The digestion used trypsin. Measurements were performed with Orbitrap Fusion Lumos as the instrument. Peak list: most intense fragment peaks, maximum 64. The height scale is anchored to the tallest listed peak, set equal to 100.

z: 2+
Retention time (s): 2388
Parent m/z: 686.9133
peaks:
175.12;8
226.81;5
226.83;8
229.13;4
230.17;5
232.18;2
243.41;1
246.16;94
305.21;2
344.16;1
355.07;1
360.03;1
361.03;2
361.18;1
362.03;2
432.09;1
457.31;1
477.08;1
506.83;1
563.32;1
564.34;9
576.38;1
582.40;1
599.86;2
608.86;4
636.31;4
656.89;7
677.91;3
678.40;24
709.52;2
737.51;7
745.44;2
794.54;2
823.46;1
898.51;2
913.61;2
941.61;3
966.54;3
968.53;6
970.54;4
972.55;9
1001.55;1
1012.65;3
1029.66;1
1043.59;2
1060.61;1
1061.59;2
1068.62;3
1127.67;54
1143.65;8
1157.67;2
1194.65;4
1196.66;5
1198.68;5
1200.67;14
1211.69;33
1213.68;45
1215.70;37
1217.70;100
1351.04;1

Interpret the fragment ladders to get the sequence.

Taking the precursor at m/z 686.9133 with its charge of 2+, we get a neutral mass of 1371.812 Da.

The y series goes from the C-terminus, and its starting value is water plus a proton (19.018):
y1 175.12: +156.10 = R
y2 246.16: +71.04 = A
y3 361.18: +115.02 = D
y(n) 636.31: +275.13 = maybe F + Q; order not shown
MH+ minus the last y ion: 736.51 = K(+304.21) with the terminal +304.21

b ladder, read from the N-terminal end, beginning with a proton (1.007):
b1 737.51: +736.50 = K(+304.21) with the terminal +304.21
b2 794.54: +57.03 = G
b3 941.61: +147.07 = F
b4 1012.65: +71.04 = A
b5 1127.67: +115.02 = D
Mass difference, last b ion to MH+ minus H2O: 227.14 = maybe A + R, or L/I + N, or Q + V; order not shown

The peptide matched here is [TMTpro]-K[TMTpro]GFADAR; its mass is calculated as 1371.812 Da.

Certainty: 0.99
Matched peaks: 175.12: y_1; 229.13: y_2-NH3; 246.16: y_2; 305.21: whole tag; 344.16: y_3-NH3; 361.18: y_3; 506.83: b_4²⁺; 564.34: b_5²⁺; 599.86: b_6²⁺; 636.31: y_6; 677.91: parent-H2O²⁺; 678.40: parent-NH3²⁺; 709.52: a_1; 737.51: b_1; 794.54: b_2; 913.61: a_3; 941.61: b_3; 1012.65: b_4; 1127.67: b_5